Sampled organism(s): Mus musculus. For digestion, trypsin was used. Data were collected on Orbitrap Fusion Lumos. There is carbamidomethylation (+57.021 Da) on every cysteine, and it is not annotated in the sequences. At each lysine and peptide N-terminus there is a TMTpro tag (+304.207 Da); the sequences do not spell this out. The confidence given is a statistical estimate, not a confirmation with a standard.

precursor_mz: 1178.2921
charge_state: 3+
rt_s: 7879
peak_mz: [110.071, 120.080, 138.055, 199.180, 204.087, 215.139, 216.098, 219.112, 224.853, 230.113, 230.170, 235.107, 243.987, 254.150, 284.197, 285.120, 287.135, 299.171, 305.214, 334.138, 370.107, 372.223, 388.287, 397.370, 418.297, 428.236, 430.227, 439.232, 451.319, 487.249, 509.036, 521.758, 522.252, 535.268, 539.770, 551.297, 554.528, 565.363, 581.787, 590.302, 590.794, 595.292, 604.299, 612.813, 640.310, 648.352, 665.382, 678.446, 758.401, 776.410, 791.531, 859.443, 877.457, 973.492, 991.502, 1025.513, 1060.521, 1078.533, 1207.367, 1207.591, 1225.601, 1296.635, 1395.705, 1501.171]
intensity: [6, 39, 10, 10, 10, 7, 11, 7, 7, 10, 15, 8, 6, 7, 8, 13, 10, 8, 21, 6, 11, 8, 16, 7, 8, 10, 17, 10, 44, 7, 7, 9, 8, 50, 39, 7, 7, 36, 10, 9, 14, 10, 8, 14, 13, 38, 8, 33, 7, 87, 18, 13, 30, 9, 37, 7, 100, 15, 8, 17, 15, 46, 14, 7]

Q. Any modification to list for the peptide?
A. No.

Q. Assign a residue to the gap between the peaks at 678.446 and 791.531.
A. The gap amounts to 113.085; the matching residue is leucine or isoleucine (L/I) at residue mass 113.084.

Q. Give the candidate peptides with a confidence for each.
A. DDLQTNSFAVLLTQGLESNDFEILNK, very strong

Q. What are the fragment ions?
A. 451.32 = y1 | 565.36 = y2 | 678.45 = y3 | 791.53 = y4 | 535.27 = b2 | 648.35 = b3 | 776.41 = b4 | 877.46 = b5 | 991.50 = b6 | 1078.53 = b7 | 1225.60 = b8 | 1296.64 = b9 | 1395.71 = b10 | 758.40 = b4-H2O | 859.44 = b5-H2O | 973.49 = b6-H2O | 1060.52 = b7-H2O | 1207.59 = b8-H2O | 215.14 = internal LT | 216.10 = internal TN | 219.11 = internal FA | 230.11 = internal QT | 235.11 = internal SF | 284.20 = internal AVL | 287.14 = internal TQG | 299.17 = internal QGL | 120.08 = imm. F | 305.21 = cleaved tag

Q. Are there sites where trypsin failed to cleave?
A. None present.

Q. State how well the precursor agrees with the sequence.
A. Expected m/z 1178.2937; deviation -1.4 ppm.